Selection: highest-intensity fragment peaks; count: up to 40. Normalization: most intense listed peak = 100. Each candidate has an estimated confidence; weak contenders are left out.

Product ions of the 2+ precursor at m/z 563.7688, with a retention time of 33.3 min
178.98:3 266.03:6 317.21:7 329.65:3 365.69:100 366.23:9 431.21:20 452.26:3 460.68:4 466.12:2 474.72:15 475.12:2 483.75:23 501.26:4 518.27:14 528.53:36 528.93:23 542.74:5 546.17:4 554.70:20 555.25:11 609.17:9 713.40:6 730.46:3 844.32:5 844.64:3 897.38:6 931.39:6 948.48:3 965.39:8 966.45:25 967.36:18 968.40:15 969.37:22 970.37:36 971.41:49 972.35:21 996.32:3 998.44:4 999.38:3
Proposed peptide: [TMTpro]-GRPDMSC[Carbamidomethyl], probability 0.98
Molecular formula: C38[13C]7H76N12[15N]2O15S2
Theoretical neutral mass: 1125.5232 Da
Precursor mass error: -0.1 ppm
Backbone bonds with an ion: 4 of 6
From protein: Putative carboxypeptidase (KY5_7109, A0A291QKS6)
Organism: Streptomyces formicae
Fragment ions: 178.98 [y(1)]; 266.03 [y(2)]; 365.69 [b(4)++]; 431.21 [b(5)++]; 474.72 [b(6)++]; 501.26 [b(2)-NH3]; 518.27 [b(2)]; 554.70 [prec-H2O++]; 609.17 [y(5)]; 713.40 [b(4)-NH3]; 730.46 [b(4)]; 844.32 [b(5)-NH3]; 931.39 [b(6)-NH3]; 948.48 [b(6)]

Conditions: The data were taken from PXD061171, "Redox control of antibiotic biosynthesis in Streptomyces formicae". The sample is from Streptomyces formicae. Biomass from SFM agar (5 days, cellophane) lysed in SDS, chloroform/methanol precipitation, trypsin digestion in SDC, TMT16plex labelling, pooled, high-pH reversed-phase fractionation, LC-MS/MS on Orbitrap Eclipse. Sample details: material: whole-cell biomass; medium: SFM agar; time: 5 days growth. The protease here was trypsin. These are CID spectra acquired on Orbitrap Eclipse. Fragment tolerance: 0.5 m/z.